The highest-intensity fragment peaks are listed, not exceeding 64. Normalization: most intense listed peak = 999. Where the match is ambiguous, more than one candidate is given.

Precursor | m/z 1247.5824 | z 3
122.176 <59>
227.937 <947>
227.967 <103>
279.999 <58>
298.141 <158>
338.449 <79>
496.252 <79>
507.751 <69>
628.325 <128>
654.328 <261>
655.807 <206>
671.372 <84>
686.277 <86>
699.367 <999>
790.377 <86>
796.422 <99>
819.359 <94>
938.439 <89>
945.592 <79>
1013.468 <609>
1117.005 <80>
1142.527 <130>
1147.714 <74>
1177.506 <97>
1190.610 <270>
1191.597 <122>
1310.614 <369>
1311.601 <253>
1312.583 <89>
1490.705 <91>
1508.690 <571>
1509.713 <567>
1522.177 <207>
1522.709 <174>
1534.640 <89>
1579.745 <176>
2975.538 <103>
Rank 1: KLEEGAAPPPEAPDDTQESAQAPTPAEPFDNTTYR, 90%
PTMs: none; Calculated monoisotopic mass: 3739.7126 Da; Intensity explained: 59%; Cleavages seen: 12 of 34; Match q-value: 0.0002; Protein match: NADH dehydrogenase [ubiquinone] flavoprotein 3, mitochondrial isoform X1 (Ndufv3, A0AAX6P2K5); Position in protein: 385-419; Organism: Heterocephalus glaber; Neutral mass: 3739.725 Da; Residues the ladder does not order: K1-A6, P9-E11, P13-E18, S19-Q21, P23-T24, P25-A26, P28-D30, N31-R35
Marked peaks: 298.141 = internal PEA, 628.325 = b6, 654.328 = y5, 655.807 = y11^2, 671.372 = a7, 699.367 = b7, 790.377 = y14^2, 796.422 = b8, 938.439 = b18^2, 1013.468 = y8, 1117.005 = b22^2, 1142.527 = y9, 1190.610 = b12, 1310.614 = y11, 1311.601 = y24^2, 1490.705 = y13-H2O, 1508.690 = y13, 1579.745 = y14

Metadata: Species listed for the study: Mus musculus and Heterocephalus glaber. Sample conditions: extract: in-gel tryptic digest. Digestion was done with trypsin. MS/MS on Orbitrap Exploris 480, fragmentation by HCD.